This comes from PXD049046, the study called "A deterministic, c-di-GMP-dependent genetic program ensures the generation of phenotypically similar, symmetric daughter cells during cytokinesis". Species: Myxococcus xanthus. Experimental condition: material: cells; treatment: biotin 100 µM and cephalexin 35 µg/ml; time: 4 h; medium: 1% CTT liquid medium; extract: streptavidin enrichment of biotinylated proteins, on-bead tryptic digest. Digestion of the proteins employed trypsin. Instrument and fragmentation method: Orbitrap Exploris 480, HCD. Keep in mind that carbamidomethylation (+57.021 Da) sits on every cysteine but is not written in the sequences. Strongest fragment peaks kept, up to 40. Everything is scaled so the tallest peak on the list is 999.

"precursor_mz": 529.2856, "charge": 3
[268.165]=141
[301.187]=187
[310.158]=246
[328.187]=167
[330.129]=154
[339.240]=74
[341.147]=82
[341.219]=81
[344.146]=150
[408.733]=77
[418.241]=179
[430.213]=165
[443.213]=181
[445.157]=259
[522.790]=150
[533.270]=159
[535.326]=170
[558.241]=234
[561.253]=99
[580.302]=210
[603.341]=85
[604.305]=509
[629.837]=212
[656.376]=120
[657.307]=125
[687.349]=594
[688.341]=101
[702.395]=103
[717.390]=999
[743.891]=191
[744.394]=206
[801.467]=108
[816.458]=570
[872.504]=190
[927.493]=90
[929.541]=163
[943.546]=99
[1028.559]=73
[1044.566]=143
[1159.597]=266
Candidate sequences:
1) VLDVDDLVIADKDR [very high, 99%]
Elemental formula: C68H116N18O25
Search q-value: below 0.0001
Protein match: Phenylalanine--tRNA ligase beta subunit (pheT, A0A7Y4MQ51)
Location: 309-322
Species: Myxococcus xanthus
Observed mass: 1584.835 Da
Residues whose order the peaks leave open: K12-R14
Fragment matches: 328.187 -> b3 | 330.129 -> internal DVD | 344.146 -> internal DDL | 408.733 -> y7++ | 418.241 -> y3 | 443.213 -> internal LDVD | 445.157 -> internal DVDD | 522.790 -> y9++ | 533.270 -> y4 | 580.302 -> y10++ | 604.305 -> y5 | 629.837 -> y11++ | 657.307 -> b6 | 687.349 -> y12++ | 717.390 -> y6 | 743.891 -> y13++ | 744.394 -> y13++ iso1 | 816.458 -> y7 | 929.541 -> y8 | 1044.566 -> y9 | 1159.597 -> y10